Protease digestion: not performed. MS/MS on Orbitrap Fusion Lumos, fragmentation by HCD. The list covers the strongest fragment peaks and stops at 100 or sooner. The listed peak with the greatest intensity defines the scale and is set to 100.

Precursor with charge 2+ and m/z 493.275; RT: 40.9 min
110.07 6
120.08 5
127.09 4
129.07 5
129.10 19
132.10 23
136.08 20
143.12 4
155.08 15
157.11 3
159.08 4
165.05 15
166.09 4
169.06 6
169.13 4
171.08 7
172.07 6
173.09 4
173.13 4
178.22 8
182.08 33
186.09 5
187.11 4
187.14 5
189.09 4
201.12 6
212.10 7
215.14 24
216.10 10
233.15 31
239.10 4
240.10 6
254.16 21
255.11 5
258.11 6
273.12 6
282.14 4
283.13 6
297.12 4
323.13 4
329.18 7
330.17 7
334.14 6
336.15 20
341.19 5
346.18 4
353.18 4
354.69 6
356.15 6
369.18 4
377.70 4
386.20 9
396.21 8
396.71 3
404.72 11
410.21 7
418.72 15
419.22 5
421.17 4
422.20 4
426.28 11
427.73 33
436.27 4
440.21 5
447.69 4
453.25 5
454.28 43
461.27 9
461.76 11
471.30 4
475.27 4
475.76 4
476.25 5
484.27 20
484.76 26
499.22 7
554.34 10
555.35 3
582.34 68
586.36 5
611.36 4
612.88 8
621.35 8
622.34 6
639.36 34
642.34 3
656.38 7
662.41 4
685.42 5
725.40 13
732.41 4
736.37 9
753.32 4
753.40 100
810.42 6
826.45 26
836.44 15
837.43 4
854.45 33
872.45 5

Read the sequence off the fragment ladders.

The precursor ion (m/z 493.275, charge 2+) has a neutral mass of 984.535 Da.

b ladder (N-terminus first), start = proton (1.007):
b2 254.16: +253.15 = perhaps P + R (order unknown)
b3 341.19: +87.03 = S
b4 454.28: +113.09 = L/I
b5 582.34: +128.06 = Q
b6 639.36: +57.02 = G
b7 753.40: +114.04 = N
b8 854.45: +101.05 = T
From the end of the b ladder to the whole peptide (MH+, less water): 113.08 = L/I

From these steps alone: (253.15 Da)SLQGNTL. L stands for leucine or isoleucine, which have the same mass.

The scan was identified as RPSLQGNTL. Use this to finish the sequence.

RP weighs 253.154, for the gap of 253.15.
Total: 984.535 Da calculated, 984.535 Da from the precursor.

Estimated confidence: firm
Explained peaks: 753.40 is b7, 582.34 is b5, 454.28 is b4, 639.36 is b6, 427.73 is b8++, 854.45 is b8, 233.15 is y2, 484.76 is parent-NH3++, 826.45 is a8, 215.14 is y2-H2O, 132.10 is y1, 254.16 is b2, 484.27 is parent-H2O++, 418.72 is b8-H2O++, 836.44 is b8-H2O, 725.40 is a7, 426.28 is a4, 216.10 is int NT, 554.34 is a5, 386.20 is y4-H2O, 736.37 is b7-NH3, 621.35 is b6-H2O, 330.17 is y3-NH3, 329.18 is y3-H2O, 622.34 is b6-NH3, 273.12 is int GNT, 172.07 is int GN, 201.12 is int SL, 419.22 is b8-NH3++, 255.11 is int GNT-H2O, 341.19 is b3, 186.09 is int QG, 837.43 is b8-NH3, 173.13 is int SL-CO, 611.36 is a6, 436.27 is b4-H2O